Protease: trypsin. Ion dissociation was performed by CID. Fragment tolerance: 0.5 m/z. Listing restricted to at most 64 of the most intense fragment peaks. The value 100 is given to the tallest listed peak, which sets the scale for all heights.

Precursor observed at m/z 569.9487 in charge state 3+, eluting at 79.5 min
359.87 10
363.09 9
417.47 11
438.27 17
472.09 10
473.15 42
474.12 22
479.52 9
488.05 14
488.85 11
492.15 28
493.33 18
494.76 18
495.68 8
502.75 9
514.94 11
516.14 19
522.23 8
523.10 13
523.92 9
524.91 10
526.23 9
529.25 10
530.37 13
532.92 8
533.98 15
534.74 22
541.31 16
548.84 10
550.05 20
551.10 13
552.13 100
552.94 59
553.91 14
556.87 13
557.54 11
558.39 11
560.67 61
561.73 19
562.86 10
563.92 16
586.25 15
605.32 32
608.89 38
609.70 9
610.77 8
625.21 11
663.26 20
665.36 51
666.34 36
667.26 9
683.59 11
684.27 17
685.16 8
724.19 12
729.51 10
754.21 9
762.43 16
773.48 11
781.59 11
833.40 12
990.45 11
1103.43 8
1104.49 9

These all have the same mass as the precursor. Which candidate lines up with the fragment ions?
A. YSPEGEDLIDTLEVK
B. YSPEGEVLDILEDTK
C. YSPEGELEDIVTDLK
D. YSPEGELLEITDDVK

B.

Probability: 99%
Ions assigned:
359.87  y6^2
363.09  y3
417.47  y7^2
438.27  b8^2
492.15  y4
516.14  b5-H2O
552.13  b10^2
605.32  y5
608.89  b11^2
663.26  b6
729.51  y13^2
762.43  b7
781.59  b14^2
833.40  y7
990.45  b9
1103.43  b10